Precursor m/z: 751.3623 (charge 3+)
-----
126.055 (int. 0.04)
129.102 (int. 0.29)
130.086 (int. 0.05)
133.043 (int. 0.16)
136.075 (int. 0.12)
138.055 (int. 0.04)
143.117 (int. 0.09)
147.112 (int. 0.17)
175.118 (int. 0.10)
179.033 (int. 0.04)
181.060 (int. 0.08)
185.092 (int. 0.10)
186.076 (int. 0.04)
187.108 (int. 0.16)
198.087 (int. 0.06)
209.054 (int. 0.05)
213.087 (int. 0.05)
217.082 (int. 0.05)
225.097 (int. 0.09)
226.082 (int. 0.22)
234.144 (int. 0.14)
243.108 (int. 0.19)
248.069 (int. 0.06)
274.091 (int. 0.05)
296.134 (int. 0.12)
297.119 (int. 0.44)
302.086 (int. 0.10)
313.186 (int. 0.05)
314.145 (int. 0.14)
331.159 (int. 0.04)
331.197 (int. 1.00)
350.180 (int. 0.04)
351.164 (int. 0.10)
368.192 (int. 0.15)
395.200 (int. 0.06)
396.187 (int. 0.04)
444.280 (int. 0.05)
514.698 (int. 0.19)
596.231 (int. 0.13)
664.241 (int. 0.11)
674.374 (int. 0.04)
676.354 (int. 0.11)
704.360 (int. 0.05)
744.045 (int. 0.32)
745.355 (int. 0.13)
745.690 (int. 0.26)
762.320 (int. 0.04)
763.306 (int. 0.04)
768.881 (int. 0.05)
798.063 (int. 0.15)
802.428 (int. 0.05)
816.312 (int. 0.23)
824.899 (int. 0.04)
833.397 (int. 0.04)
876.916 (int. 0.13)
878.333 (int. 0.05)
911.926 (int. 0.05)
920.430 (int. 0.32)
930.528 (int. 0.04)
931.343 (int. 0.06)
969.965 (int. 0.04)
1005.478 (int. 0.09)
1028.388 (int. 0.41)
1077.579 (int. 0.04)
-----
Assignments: {"147.112": "y1", "234.144": "y2", "331.197": "y3", "444.280": "y4", "674.374": "y6", "802.428": "y7", "930.528": "y8", "704.360": "y12++", "768.881": "y13++", "833.397": "y14++", "876.916": "y15++", "920.430": "y16++", "969.965": "y17++", "1005.478": "y18++", "243.108": "b2", "314.145": "b3", "129.102": "y1-H2O", "130.086": "y1-NH3", "313.186": "y3-H2O", "911.926": "y16-NH3++", "225.097": "b2-H2O", "226.082": "b2-NH3", "296.134": "b3-H2O", "297.119": "b3-NH3", "395.200": "b4-H2O", "396.187": "b4-NH3", "745.355": "precursor-H2O+++", "745.690": "precursor-NH3+++", "185.092": "int. PS", "187.108": "int. VS", "217.082": "int. SE"}
Top hit: QNAVSSEETNDFKQETLPSK
Reliability: near certain
PTMs: none
Molecular formula: C94H150N26O38
Calculated mass: 2251.0604 Da
Error: +2.1 ppm
Bond coverage: 14 of 19
Taxon: Homo sapiens
Order taken from the database: Q1-N2, T9-F12, E15-T16

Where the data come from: In terms of species, the sample is from Homo sapiens. Recorded for this sample: material: urine; clinical group: healthy; extract: protein fraction (ultrafiltration retentate, digested); fraction: fraction 3-5; method: LC-MS/MS, Q Exactive. Note that fragmentation was by HCD.